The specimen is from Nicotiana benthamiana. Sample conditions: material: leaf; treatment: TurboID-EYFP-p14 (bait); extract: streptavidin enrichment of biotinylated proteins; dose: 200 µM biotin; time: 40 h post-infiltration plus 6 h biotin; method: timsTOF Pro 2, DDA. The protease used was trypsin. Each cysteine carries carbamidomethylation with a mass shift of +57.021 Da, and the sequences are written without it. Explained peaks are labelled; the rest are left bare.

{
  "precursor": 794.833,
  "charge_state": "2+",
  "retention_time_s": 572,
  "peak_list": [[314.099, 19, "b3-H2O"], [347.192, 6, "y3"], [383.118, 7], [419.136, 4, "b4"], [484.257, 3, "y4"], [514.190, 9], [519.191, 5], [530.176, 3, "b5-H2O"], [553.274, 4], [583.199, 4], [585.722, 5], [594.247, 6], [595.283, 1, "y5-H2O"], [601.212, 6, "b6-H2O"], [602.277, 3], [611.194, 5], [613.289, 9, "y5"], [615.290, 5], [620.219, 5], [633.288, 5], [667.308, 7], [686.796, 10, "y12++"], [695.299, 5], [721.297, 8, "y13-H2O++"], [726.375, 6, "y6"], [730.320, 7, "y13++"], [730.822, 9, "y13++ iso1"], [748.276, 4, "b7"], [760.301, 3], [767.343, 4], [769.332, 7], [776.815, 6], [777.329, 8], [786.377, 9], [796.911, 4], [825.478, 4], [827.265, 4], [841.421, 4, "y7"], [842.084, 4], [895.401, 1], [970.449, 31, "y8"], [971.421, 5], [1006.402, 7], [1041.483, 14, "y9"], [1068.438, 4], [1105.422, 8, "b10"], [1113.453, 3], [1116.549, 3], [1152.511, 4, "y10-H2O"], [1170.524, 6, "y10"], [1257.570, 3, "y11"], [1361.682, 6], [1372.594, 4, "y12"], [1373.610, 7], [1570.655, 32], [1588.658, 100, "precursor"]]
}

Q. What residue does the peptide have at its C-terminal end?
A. It is lysine (K).

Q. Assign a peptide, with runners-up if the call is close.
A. ESDSEAEDIEHAEK
Est. probability: 0.99
Other contenders: none close

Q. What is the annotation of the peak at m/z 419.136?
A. Assignment for m/z 419.136: b4, i.e. the first 4 residues (ESDS), charge 1+.

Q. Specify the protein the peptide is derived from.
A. Inositol hexakisphosphate and diphosphoinositol-pentakisphosphate kinase (LOC104242605, A0A1U7XVE5, Nicotiana sylvestris), residues 471 to 484; it is shared, with other genes numbering 1.

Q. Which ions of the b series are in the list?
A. b4, b7 and b10.

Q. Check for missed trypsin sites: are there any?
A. Count: 0.